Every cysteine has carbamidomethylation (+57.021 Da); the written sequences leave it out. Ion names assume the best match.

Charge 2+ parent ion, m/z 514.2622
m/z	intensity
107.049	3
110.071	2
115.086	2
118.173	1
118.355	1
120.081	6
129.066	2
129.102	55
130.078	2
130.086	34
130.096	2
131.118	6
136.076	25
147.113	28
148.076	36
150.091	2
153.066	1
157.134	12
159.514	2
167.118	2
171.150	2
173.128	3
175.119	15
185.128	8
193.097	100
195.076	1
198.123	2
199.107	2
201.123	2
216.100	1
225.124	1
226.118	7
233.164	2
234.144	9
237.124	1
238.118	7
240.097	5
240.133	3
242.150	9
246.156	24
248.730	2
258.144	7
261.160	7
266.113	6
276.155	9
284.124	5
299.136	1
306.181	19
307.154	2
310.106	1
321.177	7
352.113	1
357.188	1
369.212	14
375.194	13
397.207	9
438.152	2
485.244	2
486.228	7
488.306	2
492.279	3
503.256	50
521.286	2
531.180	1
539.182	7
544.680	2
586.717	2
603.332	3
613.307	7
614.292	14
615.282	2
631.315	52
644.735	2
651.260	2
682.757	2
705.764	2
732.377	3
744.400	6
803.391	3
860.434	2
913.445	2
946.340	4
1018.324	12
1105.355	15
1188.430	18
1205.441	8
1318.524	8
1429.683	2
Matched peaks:
m/z 175.119: y1
m/z 195.076: b2-H2O
m/z 246.156: y2
m/z 266.113: b3-H2O
m/z 284.124: b3
m/z 307.154: y5-H2O 2+
m/z 357.188: y3-H2O
m/z 369.212: a4
m/z 375.194: y3
m/z 397.207: b4
m/z 485.244: y4-H2O
m/z 486.228: y4-NH3
m/z 503.256: y4
m/z 613.307: y5-H2O
m/z 614.292: y5-NH3
m/z 631.315: y5
m/z 744.400: y6
Call: [Gln->pyro-Glu]-QTALQQEAR (confident)
Modified residues: cyclisation to pyroglutamate on the N-terminus
Error: +0.4 ppm
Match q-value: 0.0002
Organism: Homo sapiens
Observed mass: 1026.510 Da
Residues the ladder does not order: Q1-A3

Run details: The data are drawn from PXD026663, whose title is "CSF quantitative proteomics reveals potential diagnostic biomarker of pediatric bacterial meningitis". Taxonomy: Homo sapiens. The proteins underwent trypsin digestion. Instrument for these spectra: Q Exactive. Fragments with a clear isotope pattern were recalculated as singly charged ions.